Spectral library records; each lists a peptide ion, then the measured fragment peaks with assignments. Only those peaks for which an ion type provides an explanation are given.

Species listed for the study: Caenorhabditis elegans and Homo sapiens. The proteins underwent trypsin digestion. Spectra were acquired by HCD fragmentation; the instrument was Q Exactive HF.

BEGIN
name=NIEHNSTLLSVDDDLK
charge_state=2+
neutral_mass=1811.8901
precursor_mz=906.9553
129.10 / 70.1% = y1-H2O, 130.09 / 45.1% = y1-NH3, 147.11 / 100.0% = y1, 169.10 / 26.4% = SV-H2O internal, 183.11 / 23.9% = LS-H2O internal, 187.11 / 15.5% = SV internal, 199.18 / 24.3% = LL-CO internal, 200.14 / 98.2% = a2,
201.12 / 28.2% = LS internal, 215.10 / 16.4% = VD internal, 227.18 / 20.2% = LL internal, 228.13 / 50.1% = b2, 249.10 / 20.1% = EH-H2O internal, 252.11 / 33.2% = HN internal, 260.20 / 95.8% = y2, 267.11 / 35.0% = EH internal,
330.13 / 16.8% = VDD internal, 346.09 / 25.8% = DDD internal, 375.22 / 24.7% = y3, 490.25 / 37.3% = y4, 494.24 / 30.7% = b4, 605.28 / 46.6% = y5, 608.28 / 29.3% = b5, 704.34 / 21.1% = y6,
728.87 / 29.0% = y13 2+, 791.38 / 46.4% = y7, 904.46 / 34.3% = y8, 909.44 / 28.0% = b8, 1017.55 / 20.5% = y9, 1022.53 / 34.6% = b9, 1118.60 / 14.5% = y10, 1205.62 / 30.5% = y11,
1319.67 / 41.1% = y12, 1456.73 / 18.4% = y13, 1553.70 / 19.8% = b14
END
How sure: almost certain, 99%

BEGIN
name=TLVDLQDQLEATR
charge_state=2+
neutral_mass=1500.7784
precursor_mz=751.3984
175.12 / 16.6% = y1, 185.17 / 12.4% = LV-CO internal, 187.14 / 100.0% = a2, 197.13 / 6.5% = b2-H2O, 201.12 / 9.6% = DL-CO internal, 213.16 / 6.6% = LV internal, 215.14 / 88.9% = b2, 229.12 / 5.6% = DL internal,
242.15 / 6.6% = LQ internal, 244.09 / 4.1% = QD internal, 276.17 / 4.5% = y2, 314.21 / 5.1% = b3, 328.19 / 7.3% = LVD internal, 347.20 / 15.0% = y3, 357.18 / 3.6% = DLQ internal, 411.22 / 5.2% = b4-H2O,
429.24 / 10.6% = b4, 476.25 / 10.8% = y4, 589.33 / 9.2% = y5, 700.36 / 3.7% = y6-NH3, 717.39 / 18.3% = y6, 832.42 / 29.3% = y7, 942.46 / 3.6% = y8-H2O, 943.45 / 7.5% = y8-NH3,
960.47 / 33.0% = y8, 1073.56 / 21.5% = y9, 1171.57 / 4.2% = y10-NH3, 1188.59 / 48.4% = y10, 1287.65 / 27.8% = y11
END
How sure: almost certain, 99%

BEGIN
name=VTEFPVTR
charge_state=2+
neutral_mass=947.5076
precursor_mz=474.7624
70.07 / 12.2% = imm P, 72.08 / 39.8% = imm V, 74.06 / 4.1% = imm T, 84.05 / 3.5% = imm E-H2O, 102.06 / 6.3% = imm E, 120.08 / 100.0% = imm F, 158.09 / 3.3% = y1-NH3, 169.13 / 3.3% = PV-CO internal,
173.13 / 28.0% = a2, 175.12 / 17.5% = y1, 183.11 / 20.6% = b2-H2O, 197.13 / 3.5% = PV internal, 201.12 / 14.0% = b2, 203.10 / 6.4% = TE-CO internal, 213.09 / 3.7% = TE-H2O internal, 231.10 / 10.7% = TE internal,
236.65 / 11.8% = y4 2+, 259.14 / 3.3% = y2-NH3, 276.17 / 2.5% = y2, 312.16 / 8.6% = b3-H2O, 375.23 / 3.0% = y3, 455.26 / 5.6% = y4-NH3, 472.29 / 35.4% = y4, 602.33 / 2.0% = y5-NH3,
619.36 / 21.7% = y5, 730.40 / 3.0% = y6-H2O, 748.40 / 20.9% = y6, 849.45 / 10.8% = y7
END
How sure: almost certain, 99%

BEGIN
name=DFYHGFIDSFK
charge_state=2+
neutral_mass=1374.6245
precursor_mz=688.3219
110.07 / 100.0% = imm H, 120.08 / 85.2% = imm F, 129.10 / 57.9% = y1-H2O, 130.09 / 46.3% = y1-NH3, 136.08 / 78.4% = imm Y, 147.11 / 78.1% = y1, 201.12 / 36.1% = ID-CO internal, 229.12 / 15.6% = ID internal,
235.11 / 44.4% = a2, 263.10 / 20.0% = b2, 294.18 / 17.5% = y2, 301.13 / 10.1% = YH internal, 381.21 / 21.5% = y3, 475.74 / 22.6% = y8 2+, 496.24 / 10.6% = y4, 813.42 / 30.8% = y7,
950.48 / 16.5% = y8
END
How sure: almost certain, 99%

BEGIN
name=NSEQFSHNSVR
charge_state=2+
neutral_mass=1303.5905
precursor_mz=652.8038
101.07 / 28.4% = imm Q, 102.06 / 38.8% = imm E, 110.07 / 49.0% = imm H, 120.08 / 32.1% = imm F, 174.09 / 34.4% = a2, 175.12 / 100.0% = y1, 184.07 / 16.9% = b2-H2O, 202.08 / 72.9% = b2,
313.11 / 25.0% = b3-H2O, 331.13 / 32.5% = b3, 361.22 / 22.5% = y3, 475.26 / 39.1% = y4, 479.23 / 30.1% = y8-NH3 2+, 543.26 / 23.4% = y9-H2O 2+, 595.78 / 24.9% = y10 2+, 612.32 / 40.3% = y5,
644.29 / 19.6% = precursor-NH3 2+, 699.35 / 84.9% = y6, 846.42 / 81.2% = y7, 957.46 / 18.4% = y8-NH3, 974.48 / 49.8% = y8, 1103.52 / 20.9% = y9
END
How sure: almost certain, 99%

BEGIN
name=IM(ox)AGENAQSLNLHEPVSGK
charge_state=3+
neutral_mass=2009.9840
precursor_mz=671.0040
147.11 / 17.9% = y1, 187.11 / 4.9% = y2-NH3, 197.13 / 12.8% = b2-CH4SO, 204.13 / 8.1% = y2, 233.13 / 9.5% = a2, 261.13 / 20.6% = b2, 291.17 / 20.7% = y3, 300.16 / 4.3% = y6-NH3 2+,
315.17 / 100.0% = SLN internal, 332.17 / 4.5% = b3, 372.15 / 5.3% = AGEN internal, 428.25 / 21.3% = SLNL internal, 487.29 / 29.4% = y5, 598.32 / 5.1% = y6-H2O, 616.33 / 6.5% = y6, 690.37 / 5.5% = y13 2+,
753.39 / 9.3% = y7, 840.43 / 4.6% = y16 2+, 875.95 / 5.2% = y17 2+, 1093.61 / 4.6% = y10, 1180.64 / 9.9% = y11
END
How sure: almost certain, 99%